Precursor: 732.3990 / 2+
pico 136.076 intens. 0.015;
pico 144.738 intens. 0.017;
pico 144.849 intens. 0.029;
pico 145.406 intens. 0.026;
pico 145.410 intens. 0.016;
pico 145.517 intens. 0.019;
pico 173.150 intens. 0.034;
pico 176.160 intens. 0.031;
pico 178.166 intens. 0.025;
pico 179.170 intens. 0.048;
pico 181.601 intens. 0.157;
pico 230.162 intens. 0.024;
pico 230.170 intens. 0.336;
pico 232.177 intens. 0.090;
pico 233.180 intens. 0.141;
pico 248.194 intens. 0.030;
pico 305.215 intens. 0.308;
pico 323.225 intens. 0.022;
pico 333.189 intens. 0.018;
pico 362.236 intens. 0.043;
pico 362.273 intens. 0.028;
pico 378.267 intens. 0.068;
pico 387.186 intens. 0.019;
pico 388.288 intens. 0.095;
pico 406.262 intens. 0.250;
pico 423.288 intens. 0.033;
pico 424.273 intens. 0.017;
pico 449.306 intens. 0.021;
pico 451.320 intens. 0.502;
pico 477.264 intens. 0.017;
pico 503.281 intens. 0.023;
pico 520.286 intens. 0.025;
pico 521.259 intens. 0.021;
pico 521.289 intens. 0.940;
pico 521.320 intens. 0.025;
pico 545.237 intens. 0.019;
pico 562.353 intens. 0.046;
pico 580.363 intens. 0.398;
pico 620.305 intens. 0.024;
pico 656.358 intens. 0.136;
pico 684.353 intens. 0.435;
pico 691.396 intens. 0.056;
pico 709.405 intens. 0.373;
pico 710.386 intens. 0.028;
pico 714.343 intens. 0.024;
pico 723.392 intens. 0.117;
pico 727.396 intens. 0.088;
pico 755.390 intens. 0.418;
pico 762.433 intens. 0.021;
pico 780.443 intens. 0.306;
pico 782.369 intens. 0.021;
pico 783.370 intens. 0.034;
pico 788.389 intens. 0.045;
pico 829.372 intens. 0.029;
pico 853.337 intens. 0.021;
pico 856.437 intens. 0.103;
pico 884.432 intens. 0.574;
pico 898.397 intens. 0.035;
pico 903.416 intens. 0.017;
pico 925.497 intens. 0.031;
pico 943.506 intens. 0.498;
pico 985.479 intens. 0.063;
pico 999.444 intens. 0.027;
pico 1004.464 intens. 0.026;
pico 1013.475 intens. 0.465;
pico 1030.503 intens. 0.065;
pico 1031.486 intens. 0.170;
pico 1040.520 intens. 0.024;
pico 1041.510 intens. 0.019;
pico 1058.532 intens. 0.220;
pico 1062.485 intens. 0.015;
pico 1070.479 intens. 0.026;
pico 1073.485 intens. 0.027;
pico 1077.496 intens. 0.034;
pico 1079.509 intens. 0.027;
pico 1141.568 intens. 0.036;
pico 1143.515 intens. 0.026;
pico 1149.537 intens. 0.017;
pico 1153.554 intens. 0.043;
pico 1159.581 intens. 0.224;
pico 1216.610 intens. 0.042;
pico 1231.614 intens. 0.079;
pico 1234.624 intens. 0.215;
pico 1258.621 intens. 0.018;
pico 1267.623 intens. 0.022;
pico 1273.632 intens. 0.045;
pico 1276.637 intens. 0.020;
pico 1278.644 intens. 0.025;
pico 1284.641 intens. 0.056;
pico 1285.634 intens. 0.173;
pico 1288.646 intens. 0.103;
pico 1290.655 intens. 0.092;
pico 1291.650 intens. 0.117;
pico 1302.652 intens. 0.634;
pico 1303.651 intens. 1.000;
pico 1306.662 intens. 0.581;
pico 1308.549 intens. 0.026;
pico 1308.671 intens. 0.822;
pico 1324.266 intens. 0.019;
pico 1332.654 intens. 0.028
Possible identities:
- [TMTpro]-TDYAEEK[TMTpro]: 0.99
Mass error: +2.3 ppm
Matched intensity: 50%
Bonds covered: 6 of 6
Measured neutral mass: 1462.783 Da
Termini: one end was not made by the enzyme
Order taken from the database: none
Annotation: y1+ +K[TMTpro] at 451.320 | y2+ +E at 580.363 | y3+ +E at 709.405 | y4+ +A at 780.443 | y5+ +Y at 943.506 | y6+ +D at 1058.532 | b1+ +[TMTpro]-T at 406.262 | b2+ +D at 521.289 | b3+ +Y at 684.353 | b4+ +A at 755.390 | b5+ +E at 884.432 | b6+ +E at 1013.475 | y2-H2O+ at 562.353 | y3-H2O+ at 691.396 | y4-H2O+ at 762.433 | y5-H2O+ at 925.497 | y6-H2O+ at 1040.520 | y6-NH3+ at 1041.510 | y6-NH3++ at 521.259 | b2-H2O+ at 503.281 | a1+ at 378.267 | a3+ at 656.358 | a4+ at 727.396 | a5+ at 856.437 | a6+ at 985.479 | precursor-H2O++ at 723.392 | imm. Y at 136.076 | whole tag at 305.215

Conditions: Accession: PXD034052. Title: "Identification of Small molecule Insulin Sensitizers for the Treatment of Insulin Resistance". Organism of origin: Mus musculus. The sample was digested using trypsin. Acquisition details: instrument Orbitrap Eclipse, fragmentation HCD.